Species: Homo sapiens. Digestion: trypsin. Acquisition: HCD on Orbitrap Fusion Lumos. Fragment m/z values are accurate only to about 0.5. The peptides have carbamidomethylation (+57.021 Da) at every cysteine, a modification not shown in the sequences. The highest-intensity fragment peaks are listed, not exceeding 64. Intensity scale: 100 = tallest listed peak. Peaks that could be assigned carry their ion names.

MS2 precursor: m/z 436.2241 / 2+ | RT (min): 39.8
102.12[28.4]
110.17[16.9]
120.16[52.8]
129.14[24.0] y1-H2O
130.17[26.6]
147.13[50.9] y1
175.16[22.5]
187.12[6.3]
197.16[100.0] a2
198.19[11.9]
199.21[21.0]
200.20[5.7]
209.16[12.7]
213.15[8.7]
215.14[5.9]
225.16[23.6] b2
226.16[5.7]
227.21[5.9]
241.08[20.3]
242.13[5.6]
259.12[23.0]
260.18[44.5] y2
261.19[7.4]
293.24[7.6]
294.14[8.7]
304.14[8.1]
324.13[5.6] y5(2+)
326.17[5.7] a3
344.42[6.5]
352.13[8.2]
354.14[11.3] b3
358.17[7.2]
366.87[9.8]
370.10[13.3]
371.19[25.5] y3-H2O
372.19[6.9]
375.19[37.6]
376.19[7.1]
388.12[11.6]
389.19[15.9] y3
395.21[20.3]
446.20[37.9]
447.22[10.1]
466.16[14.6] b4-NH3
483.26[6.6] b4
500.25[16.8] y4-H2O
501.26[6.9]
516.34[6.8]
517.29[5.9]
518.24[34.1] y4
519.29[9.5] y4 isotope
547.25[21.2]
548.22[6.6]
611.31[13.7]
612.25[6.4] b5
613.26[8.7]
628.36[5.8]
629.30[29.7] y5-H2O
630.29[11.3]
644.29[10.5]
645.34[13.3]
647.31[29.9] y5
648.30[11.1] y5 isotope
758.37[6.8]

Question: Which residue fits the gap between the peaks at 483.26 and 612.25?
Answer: The interval measures 128.99 and matches glutamate (E), residue mass 129.04.

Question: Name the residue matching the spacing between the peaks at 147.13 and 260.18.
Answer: The spacing comes out at 113.05. That corresponds to leucine or isoleucine (L/I), residue mass 113.08.

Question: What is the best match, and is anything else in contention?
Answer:
1) (pyro)-QLEEEIK, probability 0.98

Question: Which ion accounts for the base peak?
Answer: The annotation at m/z 197.16 is a2, which stands for the first 2 residues (QL), charge 1+, minus CO.

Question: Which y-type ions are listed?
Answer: y1, y2, y3, y4 and y5.